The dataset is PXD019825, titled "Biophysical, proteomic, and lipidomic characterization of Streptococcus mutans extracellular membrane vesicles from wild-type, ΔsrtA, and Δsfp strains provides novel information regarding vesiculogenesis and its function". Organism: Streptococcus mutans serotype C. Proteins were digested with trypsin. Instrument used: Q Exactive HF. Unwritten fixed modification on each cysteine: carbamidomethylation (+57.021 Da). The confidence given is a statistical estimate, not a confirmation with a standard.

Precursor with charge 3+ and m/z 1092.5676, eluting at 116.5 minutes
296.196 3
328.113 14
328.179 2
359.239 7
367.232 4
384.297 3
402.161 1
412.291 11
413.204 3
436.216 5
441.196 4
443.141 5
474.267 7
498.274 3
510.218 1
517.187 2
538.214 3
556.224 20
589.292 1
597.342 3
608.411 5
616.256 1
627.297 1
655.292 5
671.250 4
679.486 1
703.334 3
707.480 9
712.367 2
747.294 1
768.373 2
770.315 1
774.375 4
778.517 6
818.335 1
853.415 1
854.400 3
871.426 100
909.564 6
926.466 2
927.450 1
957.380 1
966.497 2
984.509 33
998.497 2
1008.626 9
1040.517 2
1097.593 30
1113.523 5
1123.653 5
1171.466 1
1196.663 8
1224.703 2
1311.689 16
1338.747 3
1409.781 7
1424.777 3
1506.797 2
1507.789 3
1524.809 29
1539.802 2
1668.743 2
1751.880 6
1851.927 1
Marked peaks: 359.24 -> y3 +AIR, 474.27 -> y4 +D, 589.29 -> y5 +D, 703.33 -> y6 +N, 774.38 -> y7 +A, 871.43 -> y8 +P, 436.22 -> y8++, 984.51 -> y9 +I, 1097.59 -> y10 +I, 1196.66 -> y11 +V, 1311.69 -> y12 +D, 1424.78 -> y13 +I, 1539.80 -> y14 +D, 1751.88 -> y16 +PD, 412.29 -> b4, 608.41 -> b6 +PV, 707.48 -> b7 +V, 778.52 -> b8 +A, 909.56 -> b9 +M, 1008.63 -> b10 +V, 1123.65 -> b11 +D, 1224.70 -> b12 +T, 1338.75 -> b13 +N, 1409.78 -> b14 +A, 1524.81 -> b15 +D, 1851.93 -> b18 +PDD, 926.47 -> b18++, 1040.52 -> b20++ +ID, 853.42 -> y8-H2O, 854.40 -> y8-NH3, 966.50 -> y9-H2O, 296.20 -> b6-NH3++, 1506.80 -> b15-H2O, 1507.79 -> b15-NH3, 384.30 -> a4, 679.49 -> a7, 328.11 -> int(DPD), 367.23 -> int(GIPV), 402.16 -> int(DTNA), 441.20 -> int(PDDI), 443.14 -> int(DPDD), 498.27 -> int(PVVAM), 556.22 -> int(PDDID), 597.34 -> int(PVVAMV), 655.29 -> int(PDDIDV)
Rank 1: KLGIPVVAMVDTNADPDDIDVIIPANDDAIR
Reliability: secure
Modifications: none
Precursor error: +1.7 ppm
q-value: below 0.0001
Source protein: Small ribosomal subunit protein uS2 (rpsB, Q8DS11)
Residues: 178-208
Precursor neutral mass: 3274.681 Da